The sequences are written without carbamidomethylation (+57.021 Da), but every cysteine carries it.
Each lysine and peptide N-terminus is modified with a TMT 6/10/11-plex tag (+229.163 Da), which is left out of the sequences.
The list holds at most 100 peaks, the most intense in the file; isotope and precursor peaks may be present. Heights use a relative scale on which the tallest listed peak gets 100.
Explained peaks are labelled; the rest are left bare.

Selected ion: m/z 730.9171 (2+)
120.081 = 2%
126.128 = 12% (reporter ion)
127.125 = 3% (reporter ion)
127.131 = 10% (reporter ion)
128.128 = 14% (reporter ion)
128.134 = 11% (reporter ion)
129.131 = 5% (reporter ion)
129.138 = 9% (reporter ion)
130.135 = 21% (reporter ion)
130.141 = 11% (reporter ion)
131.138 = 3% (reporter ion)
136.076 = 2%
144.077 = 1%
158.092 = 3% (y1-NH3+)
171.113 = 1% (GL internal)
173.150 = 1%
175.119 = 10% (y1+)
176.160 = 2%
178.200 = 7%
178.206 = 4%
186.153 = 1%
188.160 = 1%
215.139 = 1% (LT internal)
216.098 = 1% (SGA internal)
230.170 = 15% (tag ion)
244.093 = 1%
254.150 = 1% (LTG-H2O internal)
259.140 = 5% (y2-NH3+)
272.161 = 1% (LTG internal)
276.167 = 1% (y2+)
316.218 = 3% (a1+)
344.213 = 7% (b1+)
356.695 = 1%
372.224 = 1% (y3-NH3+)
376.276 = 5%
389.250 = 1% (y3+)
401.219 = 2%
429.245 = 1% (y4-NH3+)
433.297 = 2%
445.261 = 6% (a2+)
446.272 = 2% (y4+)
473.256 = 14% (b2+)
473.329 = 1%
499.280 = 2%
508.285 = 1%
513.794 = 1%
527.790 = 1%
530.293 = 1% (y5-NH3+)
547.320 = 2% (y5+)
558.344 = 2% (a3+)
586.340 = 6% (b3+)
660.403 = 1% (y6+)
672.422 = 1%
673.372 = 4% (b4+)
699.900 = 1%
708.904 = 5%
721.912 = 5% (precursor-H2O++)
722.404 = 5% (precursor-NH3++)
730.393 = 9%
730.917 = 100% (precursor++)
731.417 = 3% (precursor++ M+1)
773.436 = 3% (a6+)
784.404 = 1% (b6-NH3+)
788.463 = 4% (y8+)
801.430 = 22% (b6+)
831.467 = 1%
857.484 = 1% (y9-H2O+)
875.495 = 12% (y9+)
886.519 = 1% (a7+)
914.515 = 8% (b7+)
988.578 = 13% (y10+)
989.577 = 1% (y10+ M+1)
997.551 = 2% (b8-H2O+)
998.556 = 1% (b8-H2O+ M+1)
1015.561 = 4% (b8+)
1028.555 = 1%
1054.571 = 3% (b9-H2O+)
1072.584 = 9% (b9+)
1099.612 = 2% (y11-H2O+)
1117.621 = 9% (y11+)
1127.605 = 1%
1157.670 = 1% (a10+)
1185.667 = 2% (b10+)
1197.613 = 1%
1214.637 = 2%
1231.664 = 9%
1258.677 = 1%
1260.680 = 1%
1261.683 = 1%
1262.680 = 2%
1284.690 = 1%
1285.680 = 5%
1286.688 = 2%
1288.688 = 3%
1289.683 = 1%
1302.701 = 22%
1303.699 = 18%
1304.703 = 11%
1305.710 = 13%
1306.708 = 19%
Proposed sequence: NELSGALTGLTR
Match confidence: high, 99%
Elemental formula: C59[13C]4H110N17[15N]O21; Explained intensity: 70%; Cleavages seen: 10 of 11; Taxon: Mus musculus

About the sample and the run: The sample was taken from Mus musculus. Conditions of this sample: run type: fraction series; material: liver; genotype: Hlcs floxed; time: 24 h fasted; tmt mix: eGFP-injected control and iCre-injected Hlcs liver knockout; fraction: 4. The digestion used trypsin. Instrument = Orbitrap Fusion Lumos; fragmentation = HCD.